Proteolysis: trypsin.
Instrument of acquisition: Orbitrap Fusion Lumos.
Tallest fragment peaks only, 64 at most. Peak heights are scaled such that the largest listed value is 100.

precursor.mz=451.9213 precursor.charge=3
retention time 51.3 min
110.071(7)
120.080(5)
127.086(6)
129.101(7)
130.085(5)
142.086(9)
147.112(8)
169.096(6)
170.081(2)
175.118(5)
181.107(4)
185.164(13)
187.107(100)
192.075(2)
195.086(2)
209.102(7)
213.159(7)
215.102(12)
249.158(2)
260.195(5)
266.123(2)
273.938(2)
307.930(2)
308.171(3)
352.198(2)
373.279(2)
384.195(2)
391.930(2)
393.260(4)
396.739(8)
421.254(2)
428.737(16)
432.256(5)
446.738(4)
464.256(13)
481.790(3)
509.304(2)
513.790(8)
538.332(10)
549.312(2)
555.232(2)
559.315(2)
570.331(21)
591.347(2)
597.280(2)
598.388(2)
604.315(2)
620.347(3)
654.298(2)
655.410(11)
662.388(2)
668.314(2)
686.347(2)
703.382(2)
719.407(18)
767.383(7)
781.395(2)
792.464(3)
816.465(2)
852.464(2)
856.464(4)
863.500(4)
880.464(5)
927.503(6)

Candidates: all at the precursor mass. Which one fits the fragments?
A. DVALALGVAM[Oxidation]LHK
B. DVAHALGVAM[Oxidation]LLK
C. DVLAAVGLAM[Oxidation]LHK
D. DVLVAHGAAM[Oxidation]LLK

The answer is DVLVAHGAAM[Oxidation]LLK, option D.

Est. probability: 99%
Peak annotations: a2 = 187.107, y11²⁺ = 570.331, y7 = 719.407, y8²⁺ = 428.737, VL-CO internal = 185.164, y9²⁺ = 464.256, b2 = 215.102, y7-CH4SO = 655.410, y11-CH4SO²⁺ = 538.332, y8-CH4SO²⁺ = 396.739, y1 = 147.112, y10²⁺ = 513.790, imm H = 110.071, y1-H2O = 129.101, AH internal = 209.102, VL internal = 213.159, y9 = 927.503, y1-NH3 = 130.085, y2 = 260.195, y9-CH4SO²⁺ = 432.256, y9-CH4SO = 863.500, y8 = 856.464, AH-CO internal = 181.107, y10-CH4SO²⁺ = 481.790, y8-CH4SO = 792.464, VAH internal = 308.171, y6 = 662.388, LVAH internal = 421.254, y3 = 373.279, y5 = 591.347, HG internal = 195.086, y6-CH4SO = 598.388, AHG internal = 266.123